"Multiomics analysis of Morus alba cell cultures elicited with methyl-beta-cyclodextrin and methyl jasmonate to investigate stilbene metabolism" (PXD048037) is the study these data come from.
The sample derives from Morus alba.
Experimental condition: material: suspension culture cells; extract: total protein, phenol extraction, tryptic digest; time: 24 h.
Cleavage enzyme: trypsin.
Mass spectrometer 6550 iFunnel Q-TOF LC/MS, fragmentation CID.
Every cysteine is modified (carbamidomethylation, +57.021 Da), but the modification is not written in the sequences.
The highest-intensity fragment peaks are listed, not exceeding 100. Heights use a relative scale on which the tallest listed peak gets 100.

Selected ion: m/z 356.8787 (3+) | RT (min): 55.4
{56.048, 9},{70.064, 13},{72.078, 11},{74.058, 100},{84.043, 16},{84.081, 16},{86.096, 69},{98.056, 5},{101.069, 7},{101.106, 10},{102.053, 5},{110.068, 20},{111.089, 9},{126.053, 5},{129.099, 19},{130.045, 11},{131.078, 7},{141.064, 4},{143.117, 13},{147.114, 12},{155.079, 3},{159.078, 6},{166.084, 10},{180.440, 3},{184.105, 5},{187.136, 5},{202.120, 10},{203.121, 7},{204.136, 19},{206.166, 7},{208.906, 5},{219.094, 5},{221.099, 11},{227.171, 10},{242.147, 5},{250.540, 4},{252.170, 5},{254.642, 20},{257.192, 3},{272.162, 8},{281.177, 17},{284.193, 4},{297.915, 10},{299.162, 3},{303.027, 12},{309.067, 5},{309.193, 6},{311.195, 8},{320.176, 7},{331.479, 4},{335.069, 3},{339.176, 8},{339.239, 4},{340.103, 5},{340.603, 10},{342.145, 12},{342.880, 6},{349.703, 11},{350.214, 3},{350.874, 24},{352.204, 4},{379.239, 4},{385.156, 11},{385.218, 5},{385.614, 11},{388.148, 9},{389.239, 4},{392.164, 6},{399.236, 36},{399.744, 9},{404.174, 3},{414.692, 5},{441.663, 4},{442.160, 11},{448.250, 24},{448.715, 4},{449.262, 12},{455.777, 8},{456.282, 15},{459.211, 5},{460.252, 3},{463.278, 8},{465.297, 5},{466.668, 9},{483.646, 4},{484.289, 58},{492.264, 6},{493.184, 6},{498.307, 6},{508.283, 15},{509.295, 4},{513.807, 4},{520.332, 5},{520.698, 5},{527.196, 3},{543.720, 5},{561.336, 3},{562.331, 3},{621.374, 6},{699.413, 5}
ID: TGIVHLPFGK [near certain, 99%]
Chemical formula: C51H81N13O12
Calculated mass: 1067.6128 Da
Explained intensity: 38%
Backbone bonds with an ion: 8 of 9
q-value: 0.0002
From protein: Ribosomal protein (L484_007939, W9RKB9)
Measured neutral mass: 1067.614 Da
Marked peaks:
imm P 70.06
imm K-NH3 84.08
imm L/I 86.10
imm K 101.11
imm H 110.07
b2-H2O 141.06
y1 147.11
b2 159.08
y2 204.14
b3 272.16
y5++ 281.18
b6++ 311.20
y6++ 349.70
p-H2O+++ 350.87
y7++ 399.24
y4 448.25
y8++ 455.78
y9++ 484.29
b5 508.28
y5 561.34
b6 621.37